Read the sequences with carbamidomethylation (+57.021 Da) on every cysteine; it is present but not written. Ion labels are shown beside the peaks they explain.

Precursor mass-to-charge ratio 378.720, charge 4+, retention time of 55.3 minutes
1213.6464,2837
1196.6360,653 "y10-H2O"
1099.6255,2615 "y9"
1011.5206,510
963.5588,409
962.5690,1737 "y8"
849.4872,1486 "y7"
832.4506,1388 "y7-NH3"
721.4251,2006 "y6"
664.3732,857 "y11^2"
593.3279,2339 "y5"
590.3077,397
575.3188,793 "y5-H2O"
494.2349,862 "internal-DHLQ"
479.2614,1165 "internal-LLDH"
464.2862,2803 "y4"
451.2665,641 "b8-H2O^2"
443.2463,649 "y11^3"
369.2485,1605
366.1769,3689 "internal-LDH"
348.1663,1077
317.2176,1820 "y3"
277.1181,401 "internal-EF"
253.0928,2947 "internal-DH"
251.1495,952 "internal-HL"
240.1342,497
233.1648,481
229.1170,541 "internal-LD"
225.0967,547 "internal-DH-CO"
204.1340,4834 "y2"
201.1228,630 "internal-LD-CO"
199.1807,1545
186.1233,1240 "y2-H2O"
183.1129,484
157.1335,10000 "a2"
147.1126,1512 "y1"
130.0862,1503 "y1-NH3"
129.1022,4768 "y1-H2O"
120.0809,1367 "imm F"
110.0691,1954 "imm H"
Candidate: ALLDHLQKEFLGK
Estimated confidence: secure
Also possible: nothing close
Monoisotopic mass: 1510.8508 Da
Intensity explained: 86%
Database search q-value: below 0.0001
Source protein: Heat shock protein Hsp88 (SMACR_01721, A0A8S8ZYJ1)
Taxon: Sordaria macrospora
Residues whose order the peaks leave open: A1-L2, L3-D4

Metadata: organism=Sordaria macrospora. Recorded for this sample: strain: R19027 (wild type); genotype: wild type; genome: PRJNA391581; material: mycelium; time: 7 days; medium: BMM liquid medium; method: trypsin digestion, pH 8. Proteins were proteolysed with trypsin.